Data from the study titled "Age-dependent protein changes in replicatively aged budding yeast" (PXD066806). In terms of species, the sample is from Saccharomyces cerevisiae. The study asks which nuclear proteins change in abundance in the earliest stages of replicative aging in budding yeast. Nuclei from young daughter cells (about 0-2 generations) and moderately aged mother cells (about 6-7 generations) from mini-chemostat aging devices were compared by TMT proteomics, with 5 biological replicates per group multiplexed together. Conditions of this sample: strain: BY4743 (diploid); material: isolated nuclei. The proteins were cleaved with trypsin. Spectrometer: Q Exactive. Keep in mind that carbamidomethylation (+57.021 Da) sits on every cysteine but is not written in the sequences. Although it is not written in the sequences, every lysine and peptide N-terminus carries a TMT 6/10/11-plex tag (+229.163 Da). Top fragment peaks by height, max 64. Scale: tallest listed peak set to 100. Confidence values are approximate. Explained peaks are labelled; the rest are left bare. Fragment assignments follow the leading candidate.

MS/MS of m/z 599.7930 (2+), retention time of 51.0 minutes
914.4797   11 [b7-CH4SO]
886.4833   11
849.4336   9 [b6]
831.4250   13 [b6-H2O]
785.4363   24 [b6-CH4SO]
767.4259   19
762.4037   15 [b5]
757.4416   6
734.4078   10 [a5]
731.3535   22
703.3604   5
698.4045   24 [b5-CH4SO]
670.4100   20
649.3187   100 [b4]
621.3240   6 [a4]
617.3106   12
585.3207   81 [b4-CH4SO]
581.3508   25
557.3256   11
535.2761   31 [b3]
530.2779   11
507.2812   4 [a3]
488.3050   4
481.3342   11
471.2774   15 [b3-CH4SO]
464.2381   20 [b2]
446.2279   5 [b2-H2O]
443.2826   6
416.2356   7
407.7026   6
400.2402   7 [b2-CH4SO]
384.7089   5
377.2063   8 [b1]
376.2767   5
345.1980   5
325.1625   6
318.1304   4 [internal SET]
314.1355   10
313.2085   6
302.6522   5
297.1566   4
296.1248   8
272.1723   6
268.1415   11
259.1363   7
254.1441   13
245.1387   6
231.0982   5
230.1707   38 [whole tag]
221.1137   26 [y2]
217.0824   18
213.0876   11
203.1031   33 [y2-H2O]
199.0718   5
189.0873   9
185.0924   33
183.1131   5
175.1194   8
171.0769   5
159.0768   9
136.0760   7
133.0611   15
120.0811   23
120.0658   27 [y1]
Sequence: M(+15.99)SANISETT
Probability correct: 99%
Formula: C45[13C]4H84N11[15N]O20S
Matched intensity: 55%
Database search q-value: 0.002
Observed mass: 1197.571 Da